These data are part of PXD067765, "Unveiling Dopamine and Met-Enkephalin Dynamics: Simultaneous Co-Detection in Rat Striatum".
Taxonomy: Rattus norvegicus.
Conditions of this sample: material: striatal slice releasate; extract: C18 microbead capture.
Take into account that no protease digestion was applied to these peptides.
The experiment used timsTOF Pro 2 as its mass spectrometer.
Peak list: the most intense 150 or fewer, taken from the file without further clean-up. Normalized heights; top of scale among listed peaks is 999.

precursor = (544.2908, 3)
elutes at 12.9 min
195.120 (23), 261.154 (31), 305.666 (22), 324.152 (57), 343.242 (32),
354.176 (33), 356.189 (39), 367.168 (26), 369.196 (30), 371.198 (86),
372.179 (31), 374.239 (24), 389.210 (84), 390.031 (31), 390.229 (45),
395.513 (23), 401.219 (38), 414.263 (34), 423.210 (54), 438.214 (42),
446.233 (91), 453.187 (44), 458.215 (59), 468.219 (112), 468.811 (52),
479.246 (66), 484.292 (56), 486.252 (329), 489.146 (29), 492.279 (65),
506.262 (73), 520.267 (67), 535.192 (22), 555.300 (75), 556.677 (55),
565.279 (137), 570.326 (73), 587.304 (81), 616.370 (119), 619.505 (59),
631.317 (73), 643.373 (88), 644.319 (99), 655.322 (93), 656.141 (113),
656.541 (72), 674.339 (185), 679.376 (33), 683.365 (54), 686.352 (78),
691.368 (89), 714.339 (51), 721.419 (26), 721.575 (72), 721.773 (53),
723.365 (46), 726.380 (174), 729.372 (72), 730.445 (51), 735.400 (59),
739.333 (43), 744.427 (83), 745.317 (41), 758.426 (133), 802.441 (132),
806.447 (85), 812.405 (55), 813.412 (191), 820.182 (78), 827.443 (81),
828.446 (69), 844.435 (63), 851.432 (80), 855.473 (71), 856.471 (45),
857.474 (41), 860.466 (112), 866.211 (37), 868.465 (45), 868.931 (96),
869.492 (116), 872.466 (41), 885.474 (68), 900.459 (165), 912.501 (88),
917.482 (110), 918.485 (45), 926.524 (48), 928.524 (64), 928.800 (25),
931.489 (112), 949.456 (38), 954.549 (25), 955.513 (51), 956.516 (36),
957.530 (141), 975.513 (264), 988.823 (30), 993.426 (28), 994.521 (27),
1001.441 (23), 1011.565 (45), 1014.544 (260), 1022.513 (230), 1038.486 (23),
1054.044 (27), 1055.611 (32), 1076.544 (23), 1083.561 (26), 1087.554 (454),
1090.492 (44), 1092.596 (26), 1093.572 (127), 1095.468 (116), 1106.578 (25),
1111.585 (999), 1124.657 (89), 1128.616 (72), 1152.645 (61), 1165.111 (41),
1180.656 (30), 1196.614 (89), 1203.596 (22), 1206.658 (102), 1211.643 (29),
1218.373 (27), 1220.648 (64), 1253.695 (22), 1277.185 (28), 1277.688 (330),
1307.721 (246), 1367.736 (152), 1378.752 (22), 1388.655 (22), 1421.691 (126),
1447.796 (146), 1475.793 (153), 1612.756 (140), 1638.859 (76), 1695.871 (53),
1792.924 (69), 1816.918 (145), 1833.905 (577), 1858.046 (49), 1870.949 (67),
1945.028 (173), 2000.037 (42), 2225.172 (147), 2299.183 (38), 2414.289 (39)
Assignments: 354.176 y3 +PTH | 917.482 y9 | 1014.544 y10 +P | 1111.585 y11 +P | 1307.721 y13 +PV | 324.152 b3 +PPE | 520.267 b5 +PV | 555.300 b11++ | 1206.658 b12 +P | 1277.688 b13 +A | 1475.793 b15 +PT | 802.441 y8-H2O | 900.459 y9-NH3 | 1093.572 y11-H2O | 1092.596 b11-NH3 | 679.376 b14-NH3++ | 729.372 b15-H2O++ | 492.279 a5 | 1447.796 a15 | 918.485 y9 M+1
Possible identities: {"PPEPVPPPRAAPAPTH": "99%"}
Mods: none
Precursor mass error: -7.4 ppm
Intensity explained: 25%
Bonds covered: 8 of 15
Protein: Neurosecretory protein VGF (Vgf, P20156)
Location: 491-506
Taxon: Rattus norvegicus